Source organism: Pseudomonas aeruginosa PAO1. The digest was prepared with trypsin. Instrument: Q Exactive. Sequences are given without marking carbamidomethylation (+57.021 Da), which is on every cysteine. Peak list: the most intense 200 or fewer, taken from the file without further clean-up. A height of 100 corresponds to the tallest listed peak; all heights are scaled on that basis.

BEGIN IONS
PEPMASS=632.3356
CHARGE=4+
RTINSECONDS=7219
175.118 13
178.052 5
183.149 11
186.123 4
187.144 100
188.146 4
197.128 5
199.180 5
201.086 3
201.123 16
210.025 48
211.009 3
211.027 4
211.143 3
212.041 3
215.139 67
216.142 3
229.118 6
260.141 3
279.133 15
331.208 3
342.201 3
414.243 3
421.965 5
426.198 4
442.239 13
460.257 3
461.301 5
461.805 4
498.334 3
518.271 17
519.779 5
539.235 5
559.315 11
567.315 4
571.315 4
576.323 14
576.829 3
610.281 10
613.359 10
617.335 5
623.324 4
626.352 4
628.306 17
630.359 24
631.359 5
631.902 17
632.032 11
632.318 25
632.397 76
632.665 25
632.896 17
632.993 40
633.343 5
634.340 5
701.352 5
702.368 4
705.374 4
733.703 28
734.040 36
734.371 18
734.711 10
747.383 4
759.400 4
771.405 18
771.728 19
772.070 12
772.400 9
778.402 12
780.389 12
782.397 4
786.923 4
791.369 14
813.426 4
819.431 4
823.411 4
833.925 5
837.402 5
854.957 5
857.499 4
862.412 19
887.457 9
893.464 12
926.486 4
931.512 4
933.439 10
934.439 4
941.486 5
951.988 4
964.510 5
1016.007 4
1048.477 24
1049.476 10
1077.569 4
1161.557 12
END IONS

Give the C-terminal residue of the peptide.
Lysine, symbol K.

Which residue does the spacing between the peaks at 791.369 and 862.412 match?
The gap comes to 71.043. The residue that fits is alanine (A), residue mass 71.037.

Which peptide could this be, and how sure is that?
TLLPAEQKDLAGKIDAAYADSHAK (0.99)

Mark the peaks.
183.149: int LP-CO | 186.123: int GK | 187.144: a2 | 188.146: a2 13C | 197.128: b2-H2O | 201.086: int AE | 201.123: y2-NH3 | 211.143: int LP | 215.139: b2 | 216.142: b2 13C | 229.118: int DL | 279.133: y5²⁺ | 426.198: int PAEQ | 442.239: y4 | 628.306: y6 | 701.352: y20³⁺ | 733.703: y21³⁺ | 734.040: y21³⁺ 13C | 734.371: y21³⁺ 13C2 | 734.711: y21³⁺ 13C3 | 771.405: y22³⁺ | 791.369: y7 | 823.411: y16²⁺ | 862.412: y8 | 887.457: y17²⁺ | 933.439: y9 | 934.439: y9 13C | 941.486: b18-NH3²⁺ | 1016.007: y19²⁺ | 1048.477: y10 | 1049.476: y10 13C | 1077.569: b21-H2O²⁺ | 1161.557: y11

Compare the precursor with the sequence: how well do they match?
Theoretical m/z 632.3354; mass error +0.3 ppm.

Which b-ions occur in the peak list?
b2.

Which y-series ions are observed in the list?
y4, y5, y6, y7, y8, y9, y10, y11, y16, y17, y19, y20, y21 and y22.